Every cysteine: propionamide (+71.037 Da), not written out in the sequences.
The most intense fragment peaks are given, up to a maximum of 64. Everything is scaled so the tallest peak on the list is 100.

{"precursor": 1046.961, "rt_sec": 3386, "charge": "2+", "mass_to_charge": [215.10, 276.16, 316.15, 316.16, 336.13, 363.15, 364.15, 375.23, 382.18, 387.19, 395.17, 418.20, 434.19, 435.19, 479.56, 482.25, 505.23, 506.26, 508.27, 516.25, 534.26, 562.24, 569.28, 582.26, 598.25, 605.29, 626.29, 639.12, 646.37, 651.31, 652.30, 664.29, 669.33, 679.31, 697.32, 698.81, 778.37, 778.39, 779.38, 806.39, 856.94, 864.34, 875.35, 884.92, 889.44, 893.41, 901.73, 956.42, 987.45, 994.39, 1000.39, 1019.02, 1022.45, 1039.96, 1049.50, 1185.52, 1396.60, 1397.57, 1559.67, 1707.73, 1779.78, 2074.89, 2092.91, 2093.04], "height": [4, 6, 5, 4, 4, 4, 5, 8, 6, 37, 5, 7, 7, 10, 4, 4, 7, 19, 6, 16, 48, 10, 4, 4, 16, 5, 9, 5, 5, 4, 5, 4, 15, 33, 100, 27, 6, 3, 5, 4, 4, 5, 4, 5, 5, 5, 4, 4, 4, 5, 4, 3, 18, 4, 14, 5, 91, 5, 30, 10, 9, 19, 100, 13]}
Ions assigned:
276.16 y2 +EK
375.23 y3 +V
778.37 y6 +CQT
893.41 y7 +D
1022.45 y8 +E
1185.52 y9 +Y
1396.60 y11 +PN
698.81 y11++
1559.67 y12 +Y
316.15 b3 +TDV
387.19 b4 +A
534.26 b5 +F
697.32 b6 +Y
987.45 y16-H2O++
516.25 b5-H2O
679.31 b6-H2O
506.26 a5
669.33 a6
2092.91 p
215.10 DV internal
Potential peptides:
- TDVAFYPNYEDCQTVEK: secure, 99%
Elemental formula: C92H133N21O33S
Calculated mass: 2091.9095 Da
Bond coverage: 10 of 16
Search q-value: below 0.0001
Protein's organism: Homo sapiens
Observed mass: 2091.907 Da

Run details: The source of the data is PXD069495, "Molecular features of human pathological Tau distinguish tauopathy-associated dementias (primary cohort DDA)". The sample analysed here came from Homo sapiens. Pathological Tau was isolated from post-mortem brains of people with different tauopathies (Alzheimer disease, familial AD, chronic traumatic encephalopathy, corticobasal degeneration, Pick's disease, progressive supranuclear palsy, dementia with Lewy bodies) and healthy controls to map disease-specific post-translational modifications. This subset holds data-dependent acquisition runs of sarkosyl-insoluble Tau fractions from Alzheimer disease and chronic traumatic encephalopathy cases. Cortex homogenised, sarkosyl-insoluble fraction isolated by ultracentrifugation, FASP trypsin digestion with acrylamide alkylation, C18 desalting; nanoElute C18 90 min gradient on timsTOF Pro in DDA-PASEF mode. Protease used: trypsin. The instrument was timsTOF Pro.